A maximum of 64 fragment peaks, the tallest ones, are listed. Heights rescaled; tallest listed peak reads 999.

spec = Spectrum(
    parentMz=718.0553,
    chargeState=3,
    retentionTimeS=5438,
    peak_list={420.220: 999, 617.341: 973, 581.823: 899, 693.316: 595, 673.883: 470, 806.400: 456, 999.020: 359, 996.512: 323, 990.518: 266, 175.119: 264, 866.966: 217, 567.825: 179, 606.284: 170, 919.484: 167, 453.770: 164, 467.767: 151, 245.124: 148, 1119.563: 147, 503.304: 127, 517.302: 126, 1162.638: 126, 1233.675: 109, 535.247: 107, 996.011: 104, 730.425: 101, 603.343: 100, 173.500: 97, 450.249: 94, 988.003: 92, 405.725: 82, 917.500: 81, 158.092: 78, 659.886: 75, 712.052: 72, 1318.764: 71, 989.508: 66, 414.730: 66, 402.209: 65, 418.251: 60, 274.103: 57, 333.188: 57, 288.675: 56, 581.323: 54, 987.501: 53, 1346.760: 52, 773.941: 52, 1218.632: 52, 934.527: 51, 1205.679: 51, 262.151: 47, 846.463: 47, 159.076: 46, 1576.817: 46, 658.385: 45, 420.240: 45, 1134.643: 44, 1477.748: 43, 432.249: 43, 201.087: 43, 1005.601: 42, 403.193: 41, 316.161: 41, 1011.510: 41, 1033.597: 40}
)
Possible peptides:
- [TMTpro]-DRVTSAVEALLSADSASR (very high, 99%)
PTMs: a TMTpro tag on the N-terminus; Molecular formula: C83[13C]7H155N25[15N]2O33; Theoretical neutral mass: 2151.1456 Da; Error: -0.7 ppm; Bond coverage: 16 of 17; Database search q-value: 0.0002; Protein: Ubiquitin carboxyl-terminal hydrolase (Usp5, A6ILL7); Position in protein: 145-162; Observed mass: 2151.144 Da; Order not fixed by the main ion series: T4-S5
Peak identities:
mz,ion
158.092,y1-NH3
159.076,SA internal
175.119,y1
201.087,EA internal
245.124,y2-NH3
262.151,y2
274.103,SAD internal
288.675,b2(2+)
316.161,y3-NH3
333.188,y3
402.209,y4-H2O
403.193,y4-NH3
420.220,y4
420.240,b1
432.249,b5(2+)
467.767,b6(2+)
517.302,b7(2+)
535.247,y5
581.823,b8(2+)
606.284,y6
617.341,b9(2+)
658.385,b3-NH3
673.883,b10(2+)
693.316,y7
712.052,precursor-H2O(3+)
730.425,b11(2+)
773.941,b12(2+)
806.400,y8
846.463,b5-NH3
866.966,b14(2+)
917.500,b6-NH3
919.484,y9
934.527,b6
990.518,y10
1005.601,a7
1033.597,b7
1119.563,y11
1134.643,a8
1162.638,b8
1205.679,a9
1218.632,y12
1233.675,b9
1318.764,a10
1346.760,b10
1477.748,y15
1576.817,y16

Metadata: Species sampled: Rattus norvegicus. Conditions of this sample: material: whole brain. Cleaved with trypsin. Instrument: Orbitrap Fusion; fragmentation: HCD.